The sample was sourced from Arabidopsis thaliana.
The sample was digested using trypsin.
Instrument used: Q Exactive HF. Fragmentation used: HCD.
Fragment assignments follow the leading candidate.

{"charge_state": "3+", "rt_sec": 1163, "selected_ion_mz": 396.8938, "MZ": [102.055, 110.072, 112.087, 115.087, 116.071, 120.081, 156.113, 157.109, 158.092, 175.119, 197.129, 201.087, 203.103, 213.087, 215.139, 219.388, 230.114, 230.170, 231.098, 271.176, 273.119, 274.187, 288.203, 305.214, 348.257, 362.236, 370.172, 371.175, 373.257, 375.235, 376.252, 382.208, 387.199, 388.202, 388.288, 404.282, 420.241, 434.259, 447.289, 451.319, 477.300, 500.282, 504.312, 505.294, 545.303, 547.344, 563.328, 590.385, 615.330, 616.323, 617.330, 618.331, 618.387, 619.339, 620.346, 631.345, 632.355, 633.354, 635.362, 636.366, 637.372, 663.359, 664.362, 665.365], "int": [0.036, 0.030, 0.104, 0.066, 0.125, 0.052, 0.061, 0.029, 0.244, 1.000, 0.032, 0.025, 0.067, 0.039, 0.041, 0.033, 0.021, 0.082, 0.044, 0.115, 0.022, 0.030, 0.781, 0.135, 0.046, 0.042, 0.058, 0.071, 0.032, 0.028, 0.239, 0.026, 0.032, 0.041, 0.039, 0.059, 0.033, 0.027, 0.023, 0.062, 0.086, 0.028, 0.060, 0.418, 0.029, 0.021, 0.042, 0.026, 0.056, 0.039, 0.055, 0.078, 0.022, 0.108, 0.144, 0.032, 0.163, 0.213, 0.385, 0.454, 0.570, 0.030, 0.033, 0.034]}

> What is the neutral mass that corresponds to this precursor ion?
Neutral mass = 3 × (m/z − 1.00728) = 1187.660 Da.

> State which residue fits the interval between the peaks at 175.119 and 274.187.
Gap of 99.068 observed, consistent with residue mass 99.068 for valine (V).

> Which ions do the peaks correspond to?
imm E at 102.055, imm R-17 at 112.087, y1-18 at 157.109, y1-17 at 158.092, y1 at 175.119, y2 at 274.187, intact tag at 305.214, a1 at 348.257, b1 at 376.252, b2 at 447.289, y4 at 500.282, b3 at 504.312

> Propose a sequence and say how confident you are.
[+304.2071]-AAGANPEVR
Estimated confidence: 98%

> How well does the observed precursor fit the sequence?
m/z (calc) = 396.8934; error = +1.0 ppm.

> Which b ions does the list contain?
b1, b2 and b3.

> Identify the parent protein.
Amine oxidase [copper-containing] zeta, peroxisomal (CuAOzeta, Q8L866), residues 99 to 107; it is shared, with other genes numbering 1.